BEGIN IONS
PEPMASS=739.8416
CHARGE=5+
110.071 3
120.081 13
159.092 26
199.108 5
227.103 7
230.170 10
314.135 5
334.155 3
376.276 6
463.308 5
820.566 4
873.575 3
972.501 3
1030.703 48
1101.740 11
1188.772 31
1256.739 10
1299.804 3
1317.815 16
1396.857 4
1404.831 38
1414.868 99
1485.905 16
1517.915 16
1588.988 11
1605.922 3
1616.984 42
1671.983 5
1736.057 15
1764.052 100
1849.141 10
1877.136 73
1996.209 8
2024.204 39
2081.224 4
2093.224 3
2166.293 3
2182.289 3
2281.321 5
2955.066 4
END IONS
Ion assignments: 120.081 -> imm(F) | 159.092 -> imm(W) | 199.108 -> internal PE-28 | 227.103 -> internal PE | 230.170 -> cleaved tag | 314.135 -> internal PES | 334.155 -> internal FW | 376.276 -> y1 | 463.308 -> y2 | 820.566 -> y3 | 1030.703 -> y5 | 1101.740 -> y6 | 1188.772 -> y7 | 1299.804 -> y8-18 | 1317.815 -> y8 | 1396.857 -> y9-18 | 1404.831 -> b6 | 1414.868 -> y9 | 1485.905 -> y10 | 1517.915 -> b7 | 1588.988 -> a8 | 1616.984 -> b8 | 1671.983 -> y11 | 1736.057 -> a9 | 1764.052 -> b9 | 1849.141 -> a10 | 1877.136 -> b10 | 1996.209 -> a11 | 2024.204 -> b11 | 2281.321 -> b13
Hits: {"(tmt)-ESK(tmt)K(tmt)EDLVFIFWAPESAPLK(tmt)SK(tmt)": "99%"}
Mods: a TMT 6/10/11-plex tag on the N-terminus, a TMT 6/10/11-plex tag on K3, a TMT 6/10/11-plex tag on K4, a TMT 6/10/11-plex tag on K20 and a TMT 6/10/11-plex tag on K22
Elemental formula: C160[13C]20H285N32[15N]5O44
Monoisotopic mass: 3694.1724 Da
Error: -0.2 ppm
Intensity explained: 95%
Bonds covered: 15 of 21
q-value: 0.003
Order taken from the database: E1-D6, P18-L19

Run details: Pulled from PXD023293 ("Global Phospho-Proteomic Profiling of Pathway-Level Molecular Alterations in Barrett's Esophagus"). Organism(s): Homo sapiens. Enzymatic digestion was performed using trypsin. The mass spectrometer used for acquisition was Q Exactive HF-X. Peaks come from MaxQuant's processed lists, in which most multiply charged fragments are given as 1+.